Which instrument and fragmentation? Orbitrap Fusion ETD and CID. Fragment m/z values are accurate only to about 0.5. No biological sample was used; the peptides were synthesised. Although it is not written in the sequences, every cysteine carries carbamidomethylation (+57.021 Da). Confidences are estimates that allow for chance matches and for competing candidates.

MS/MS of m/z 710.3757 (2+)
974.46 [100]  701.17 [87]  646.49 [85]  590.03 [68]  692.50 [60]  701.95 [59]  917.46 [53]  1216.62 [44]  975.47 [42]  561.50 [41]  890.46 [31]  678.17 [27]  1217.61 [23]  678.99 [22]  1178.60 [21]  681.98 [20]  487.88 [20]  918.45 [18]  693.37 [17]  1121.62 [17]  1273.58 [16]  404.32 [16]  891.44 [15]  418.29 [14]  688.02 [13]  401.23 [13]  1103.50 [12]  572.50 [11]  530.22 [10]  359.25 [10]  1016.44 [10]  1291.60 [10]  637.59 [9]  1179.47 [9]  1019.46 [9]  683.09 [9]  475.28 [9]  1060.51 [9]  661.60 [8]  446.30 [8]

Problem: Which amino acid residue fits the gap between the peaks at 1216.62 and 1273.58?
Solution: The interval measures 56.96 and matches glycine (G), residue mass 57.02.

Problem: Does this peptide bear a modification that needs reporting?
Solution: No modification to report.

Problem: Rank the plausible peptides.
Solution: GALGFGPQCKSIGK, high

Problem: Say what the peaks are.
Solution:
mz,ion
404.32,y4
418.29,a5
446.30,b5
475.28,a6
487.88,y9 2+
561.50,y10 2+
590.03,y11 2+
637.59,y12-H2O 2+ or b13 2+
646.49,y12 2+
681.98,y13 2+
692.50,y6
693.37,y6 13C
701.17,precursor-H2O 2+
917.46,y8
918.45,y8 13C
974.46,y9
975.47,y9 13C
1016.44,b10
1103.50,b11
1121.62,y10
1178.60,y11
1179.47,y11 13C
1216.62,b12
1217.61,b12 13C
1273.58,b13
1291.60,y12